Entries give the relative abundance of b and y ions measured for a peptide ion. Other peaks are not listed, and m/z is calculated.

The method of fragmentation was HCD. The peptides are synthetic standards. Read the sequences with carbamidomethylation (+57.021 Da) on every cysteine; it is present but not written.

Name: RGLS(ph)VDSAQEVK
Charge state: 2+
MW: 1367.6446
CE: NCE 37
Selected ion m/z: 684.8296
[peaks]
(147.113 m/z, 1.00) = y1
(214.130 m/z, 0.10) = b2
(246.181 m/z, 0.66) = y2
(327.214 m/z, 0.07) = b3
(375.224 m/z, 0.13) = y3
(433.692 m/z, 0.04) = b8 2+
(503.282 m/z, 0.07) = y4
(574.320 m/z, 0.05) = y5
(661.352 m/z, 0.13) = y6
(708.308 m/z, 0.17) = b6
(776.378 m/z, 0.05) = y7
(795.340 m/z, 0.13) = b7
(866.377 m/z, 0.12) = b8
(994.435 m/z, 0.23) = b9
(1123.478 m/z, 0.17) = b10
//

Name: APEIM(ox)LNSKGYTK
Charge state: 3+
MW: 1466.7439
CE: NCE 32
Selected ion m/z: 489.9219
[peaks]
(147.113 m/z, 0.54) = y1
(169.097 m/z, 0.23) = b2
(248.160 m/z, 0.38) = y2
(298.140 m/z, 0.18) = b3
(298.674 m/z, 0.03) = y5 2+
(399.211 m/z, 0.10) = y7 2+
(411.224 m/z, 0.28) = y3
(468.245 m/z, 1.00) = y4
(500.760 m/z, 0.08) = b9 2+
(529.271 m/z, 0.19) = y9 2+
(558.259 m/z, 0.22) = b5
(585.813 m/z, 0.18) = y10 2+
(650.334 m/z, 0.13) = y11 2+
(671.343 m/z, 0.14) = b6
(683.372 m/z, 0.06) = y6
(698.861 m/z, 0.44) = y12 2+
(797.415 m/z, 0.70) = y7
(910.499 m/z, 0.38) = y8
(1000.513 m/z, 0.06) = b9
(1057.535 m/z, 0.19) = y9
(1170.619 m/z, 0.06) = y10
//

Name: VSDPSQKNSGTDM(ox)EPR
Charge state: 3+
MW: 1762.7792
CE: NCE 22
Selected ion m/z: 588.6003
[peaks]
(187.108 m/z, 0.21) = b2
(272.172 m/z, 0.07) = y2
(302.135 m/z, 0.22) = b3
(332.142 m/z, 0.02) = y5 2+
(382.666 m/z, 0.03) = y6 2+
(401.214 m/z, 0.01) = y3
(411.177 m/z, 0.03) = y7 2+
(428.712 m/z, 0.01) = b8 2+
(454.693 m/z, 0.03) = y8 2+
(472.228 m/z, 0.06) = b9 2+
(500.738 m/z, 0.02) = b10 2+
(511.714 m/z, 0.02) = y9 2+
(548.250 m/z, 0.04) = y4
(551.262 m/z, 0.04) = b11 2+
(575.761 m/z, 0.04) = y10 2+
(608.776 m/z, 0.03) = b12 2+
(639.791 m/z, 0.02) = y11 2+
(663.277 m/z, 0.09) = y5
(683.307 m/z, 0.06) = y12 2+
(731.833 m/z, 1.00) = y13 2+
(742.373 m/z, 0.01) = b7
(746.815 m/z, 0.06) = b14 2+
(764.324 m/z, 0.07) = y6
(789.347 m/z, 0.63) = y14 2+
(821.346 m/z, 0.06) = y7
(832.863 m/z, 0.38) = y15 2+
(856.416 m/z, 0.03) = b8
(908.378 m/z, 0.02) = y8
(943.448 m/z, 0.02) = b9
(1000.469 m/z, 0.01) = b10
//

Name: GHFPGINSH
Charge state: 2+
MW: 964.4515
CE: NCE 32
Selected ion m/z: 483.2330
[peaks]
(156.077 m/z, 0.20) = y1
(195.088 m/z, 1.00) = b2
(243.109 m/z, 0.09) = y2
(312.659 m/z, 0.01) = y6 2+
(342.156 m/z, 0.35) = b3
(357.152 m/z, 0.11) = y3
(470.236 m/z, 0.05) = y4
(496.230 m/z, 0.01) = b5
(527.257 m/z, 0.08) = y5
(609.314 m/z, 0.01) = b6
(624.310 m/z, 0.42) = y6
(771.378 m/z, 0.12) = y7
//

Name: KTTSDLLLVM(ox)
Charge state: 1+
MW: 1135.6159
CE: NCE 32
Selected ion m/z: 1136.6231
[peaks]
(166.053 m/z, 0.08) = y1
(230.150 m/z, 0.03) = b2
(265.122 m/z, 0.10) = y2
(331.198 m/z, 0.04) = b3
(378.206 m/z, 0.05) = y3
(418.230 m/z, 0.03) = b4
(491.290 m/z, 0.04) = y4
(533.257 m/z, 0.41) = b5
(646.341 m/z, 0.50) = b6
(759.425 m/z, 1.00) = b7
(872.509 m/z, 0.97) = b8
(971.577 m/z, 0.67) = b9
//

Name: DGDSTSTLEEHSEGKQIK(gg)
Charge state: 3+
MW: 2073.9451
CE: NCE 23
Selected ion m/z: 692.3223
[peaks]
(261.156 m/z, 0.08) = y1
(288.083 m/z, 0.32) = b3
(374.240 m/z, 0.02) = y2
(375.115 m/z, 0.16) = b4
(476.162 m/z, 0.07) = b5
(520.778 m/z, 0.02) = y8 2+
(563.194 m/z, 0.02) = b6
(585.299 m/z, 0.06) = y9 2+
(649.820 m/z, 0.19) = y10 2+
(687.415 m/z, 0.04) = y5
(706.362 m/z, 0.22) = y11 2+
(756.886 m/z, 0.32) = y12 2+
(777.326 m/z, 0.02) = b8
(800.402 m/z, 1.00) = y13 2+
(850.926 m/z, 0.72) = y14 2+
(894.442 m/z, 0.71) = y15 2+
(903.489 m/z, 0.02) = y7
(907.906 m/z, 0.05) = b17 2+
(951.956 m/z, 0.24) = y16 2+
(980.466 m/z, 0.02) = y17 2+
//

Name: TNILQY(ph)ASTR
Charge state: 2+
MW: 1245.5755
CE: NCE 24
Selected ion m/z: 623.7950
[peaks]
(175.119 m/z, 0.03) = y1
(216.098 m/z, 0.77) = b2
(276.167 m/z, 0.03) = y2
(329.182 m/z, 0.68) = b3
(363.199 m/z, 0.07) = y3
(403.166 m/z, 0.05) = y6 2+
(434.236 m/z, 0.13) = y4
(442.266 m/z, 0.18) = b4
(459.708 m/z, 0.11) = y7 2+
(516.250 m/z, 0.18) = y8 2+
(570.325 m/z, 0.05) = b5
(573.271 m/z, 0.04) = y9 2+
(677.265 m/z, 0.38) = y5
(805.324 m/z, 0.67) = y6
(813.354 m/z, 0.03) = b6
(884.391 m/z, 0.03) = b7
(918.408 m/z, 1.00) = y7
(971.423 m/z, 0.02) = b8
(1031.492 m/z, 0.27) = y8
//

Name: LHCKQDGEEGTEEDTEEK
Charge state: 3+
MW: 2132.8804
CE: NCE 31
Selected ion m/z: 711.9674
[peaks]
(147.113 m/z, 0.18) = y1
(251.150 m/z, 1.00) = b2
(276.155 m/z, 0.33) = y2
(391.684 m/z, 0.11) = b6 2+
(405.198 m/z, 0.10) = y3
(411.181 m/z, 0.18) = b3
(484.716 m/z, 0.15) = b8 2+
(506.246 m/z, 0.34) = y4
(549.238 m/z, 0.13) = b9 2+
(621.273 m/z, 0.29) = y5
(750.315 m/z, 0.40) = y6
(862.361 m/z, 0.09) = y15 2+
(879.358 m/z, 0.45) = y7
(942.376 m/z, 0.41) = y16 2+
(968.425 m/z, 0.11) = b8
(980.405 m/z, 0.21) = y8
(1037.427 m/z, 0.68) = y9
(1166.469 m/z, 0.32) = y10
(1352.534 m/z, 0.17) = y12
//

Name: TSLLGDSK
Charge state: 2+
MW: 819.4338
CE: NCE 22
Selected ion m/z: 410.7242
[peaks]
(147.113 m/z, 0.03) = y1
(189.087 m/z, 0.45) = b2
(234.145 m/z, 0.23) = y2
(302.171 m/z, 0.15) = b3
(316.684 m/z, 0.10) = y6 2+
(349.172 m/z, 0.02) = y3
(360.200 m/z, 0.04) = y7 2+
(406.193 m/z, 0.48) = y4
(415.255 m/z, 0.06) = b4
(519.277 m/z, 0.70) = y5
(587.304 m/z, 0.03) = b6
(632.361 m/z, 1.00) = y6
(719.393 m/z, 0.25) = y7
//

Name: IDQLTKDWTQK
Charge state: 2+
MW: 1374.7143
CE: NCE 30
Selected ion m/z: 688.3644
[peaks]
(147.113 m/z, 0.32) = y1
(229.118 m/z, 0.23) = b2
(275.171 m/z, 0.14) = y2
(357.177 m/z, 0.68) = b3
(376.219 m/z, 0.18) = y3
(470.261 m/z, 0.09) = b4
(562.298 m/z, 0.36) = y4
(571.309 m/z, 0.09) = b5
(574.309 m/z, 0.59) = y9 2+
(631.822 m/z, 0.86) = y10 2+
(677.325 m/z, 0.27) = y5
(805.420 m/z, 0.32) = y6
(814.430 m/z, 0.27) = b7
(906.468 m/z, 1.00) = y7
(1000.510 m/z, 0.09) = b8
(1019.552 m/z, 0.45) = y8
(1101.557 m/z, 0.09) = b9
(1147.611 m/z, 0.09) = y9
(1229.616 m/z, 0.09) = b10
(1262.638 m/z, 0.14) = y10
//